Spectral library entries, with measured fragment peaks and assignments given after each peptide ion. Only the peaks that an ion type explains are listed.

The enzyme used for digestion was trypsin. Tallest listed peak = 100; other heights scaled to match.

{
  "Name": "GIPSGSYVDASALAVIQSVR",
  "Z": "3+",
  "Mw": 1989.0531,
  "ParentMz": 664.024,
  "peak_list": {"136.075": [33, "imm(Y)"], "143.118": [41, "a2"], "175.119": [18, "y1"], "361.221": [17, "y3"], "489.278": [45, "y4"], "602.362": [69, "y5"], "701.430": [79, "y6"], "772.471": [100, "y7"], "885.557": [35, "y8"], "956.607": [11, "y9"], "1043.629": [14, "y10"], "1229.682": [12, "y12"]}
}
Probability: 0.99